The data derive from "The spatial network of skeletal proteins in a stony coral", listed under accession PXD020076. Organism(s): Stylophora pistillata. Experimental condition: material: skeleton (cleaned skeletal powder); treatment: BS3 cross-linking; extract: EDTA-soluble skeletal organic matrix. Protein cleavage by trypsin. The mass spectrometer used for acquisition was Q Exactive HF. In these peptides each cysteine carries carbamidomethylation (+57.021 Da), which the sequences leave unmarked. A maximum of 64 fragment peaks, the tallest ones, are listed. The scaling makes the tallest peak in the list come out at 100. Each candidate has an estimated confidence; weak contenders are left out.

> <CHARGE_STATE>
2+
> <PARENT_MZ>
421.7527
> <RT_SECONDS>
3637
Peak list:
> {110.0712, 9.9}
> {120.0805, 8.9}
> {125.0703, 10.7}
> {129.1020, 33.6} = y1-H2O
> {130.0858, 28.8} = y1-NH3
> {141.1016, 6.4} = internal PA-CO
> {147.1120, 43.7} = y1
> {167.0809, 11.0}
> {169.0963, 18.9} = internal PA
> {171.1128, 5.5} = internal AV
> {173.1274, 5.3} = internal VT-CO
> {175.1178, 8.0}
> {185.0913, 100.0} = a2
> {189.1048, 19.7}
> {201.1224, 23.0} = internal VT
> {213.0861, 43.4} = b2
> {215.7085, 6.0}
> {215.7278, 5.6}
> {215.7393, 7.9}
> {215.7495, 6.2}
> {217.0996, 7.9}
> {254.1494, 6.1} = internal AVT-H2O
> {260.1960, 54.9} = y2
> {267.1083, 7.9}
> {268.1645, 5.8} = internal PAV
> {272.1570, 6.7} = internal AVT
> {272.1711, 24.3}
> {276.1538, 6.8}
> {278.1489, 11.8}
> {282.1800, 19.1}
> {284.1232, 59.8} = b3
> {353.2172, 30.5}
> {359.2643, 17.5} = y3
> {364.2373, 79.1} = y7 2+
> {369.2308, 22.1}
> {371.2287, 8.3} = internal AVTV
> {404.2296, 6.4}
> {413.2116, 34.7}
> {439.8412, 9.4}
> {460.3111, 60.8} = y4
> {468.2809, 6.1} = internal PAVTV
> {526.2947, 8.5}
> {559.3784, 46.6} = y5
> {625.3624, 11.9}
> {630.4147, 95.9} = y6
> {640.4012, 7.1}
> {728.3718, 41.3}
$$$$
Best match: DPAVTVIK
Est. probability: 0.99
Mods: none
Molecular formula: C38H67N9O12
Theoretical neutral mass: 841.4909 Da
Error: -0.1 ppm
Matched intensity: 69%
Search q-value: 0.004
Protein match: Contactin-associated protein-like 2 (Cntnap2, A0A2B4SVV2)
Position in protein: 468-475
Measured neutral mass: 841.491 Da
Specificity: one end was not made by the enzyme